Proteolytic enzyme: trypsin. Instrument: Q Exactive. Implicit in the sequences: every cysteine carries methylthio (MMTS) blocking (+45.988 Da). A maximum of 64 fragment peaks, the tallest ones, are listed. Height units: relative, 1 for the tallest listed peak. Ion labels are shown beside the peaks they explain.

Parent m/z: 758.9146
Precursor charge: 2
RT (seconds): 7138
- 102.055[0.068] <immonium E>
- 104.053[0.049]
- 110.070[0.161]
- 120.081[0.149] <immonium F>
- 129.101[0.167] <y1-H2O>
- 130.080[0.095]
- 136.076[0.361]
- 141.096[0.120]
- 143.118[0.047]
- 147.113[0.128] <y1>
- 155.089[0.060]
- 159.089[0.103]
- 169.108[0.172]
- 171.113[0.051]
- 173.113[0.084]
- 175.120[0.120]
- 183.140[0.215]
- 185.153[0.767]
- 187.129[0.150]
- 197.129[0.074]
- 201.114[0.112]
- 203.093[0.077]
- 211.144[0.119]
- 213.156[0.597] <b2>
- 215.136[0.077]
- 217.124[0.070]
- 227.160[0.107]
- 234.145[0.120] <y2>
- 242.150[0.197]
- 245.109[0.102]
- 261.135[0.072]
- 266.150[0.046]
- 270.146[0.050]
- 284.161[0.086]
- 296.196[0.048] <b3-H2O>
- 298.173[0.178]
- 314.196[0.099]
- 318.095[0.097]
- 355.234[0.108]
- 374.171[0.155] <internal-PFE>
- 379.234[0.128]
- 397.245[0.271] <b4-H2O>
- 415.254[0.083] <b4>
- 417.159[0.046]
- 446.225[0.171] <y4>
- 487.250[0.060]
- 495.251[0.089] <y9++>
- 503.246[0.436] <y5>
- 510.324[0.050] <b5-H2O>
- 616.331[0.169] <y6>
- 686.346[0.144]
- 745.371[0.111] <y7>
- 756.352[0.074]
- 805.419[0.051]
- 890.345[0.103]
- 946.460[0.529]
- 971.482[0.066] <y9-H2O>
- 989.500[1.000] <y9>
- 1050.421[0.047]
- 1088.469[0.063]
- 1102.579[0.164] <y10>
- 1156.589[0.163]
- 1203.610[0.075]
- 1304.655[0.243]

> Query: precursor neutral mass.
With 1.00728 as the proton mass, (m/z − 1.00728) × 2 = 1515.815 Da.

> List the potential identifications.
{"IVTTLPFEIGPDSK": 0.99}